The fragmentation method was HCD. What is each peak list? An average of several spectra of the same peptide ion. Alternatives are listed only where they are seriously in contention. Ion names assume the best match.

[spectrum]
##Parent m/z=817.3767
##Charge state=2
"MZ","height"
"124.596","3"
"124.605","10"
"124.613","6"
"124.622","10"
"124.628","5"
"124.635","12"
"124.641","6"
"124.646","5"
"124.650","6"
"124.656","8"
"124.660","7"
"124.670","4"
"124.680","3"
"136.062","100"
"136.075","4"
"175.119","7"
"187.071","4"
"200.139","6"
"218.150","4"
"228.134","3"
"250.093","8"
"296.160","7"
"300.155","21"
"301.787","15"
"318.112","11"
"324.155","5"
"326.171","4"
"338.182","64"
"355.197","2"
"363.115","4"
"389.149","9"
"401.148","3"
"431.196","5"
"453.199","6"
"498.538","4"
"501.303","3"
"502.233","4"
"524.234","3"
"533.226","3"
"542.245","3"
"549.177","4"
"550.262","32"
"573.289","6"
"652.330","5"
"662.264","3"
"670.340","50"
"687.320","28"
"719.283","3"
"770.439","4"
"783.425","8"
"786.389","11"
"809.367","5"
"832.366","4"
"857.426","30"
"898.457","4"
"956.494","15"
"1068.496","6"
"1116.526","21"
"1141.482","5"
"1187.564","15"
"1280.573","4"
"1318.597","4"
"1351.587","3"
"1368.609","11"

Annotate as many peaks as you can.
175.119 [y1 +R]; 338.182 [y2 +Y]; 550.262 [y4 +PD]; 687.320 [y5 +H]; 786.389 [y6 +V]; 857.426 [y7 +A]; 956.494 [y8 +V]; 1116.526 [y9 +C[Carbamidomethyl]]; 1187.564 [y10 +A]; 300.155 [b3 +IGE]; 136.075 [imm. Y]

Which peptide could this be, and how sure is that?
IGEM[Oxidation]AC[Carbamidomethyl]VAVHPDYR
Probability correct: 99%

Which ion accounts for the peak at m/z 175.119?
At m/z 175.119 the ion is y1, which denotes the last residue (R), charge 1+.

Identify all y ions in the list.
y1, y2, y4, y5, y6, y7, y8, y9 and y10.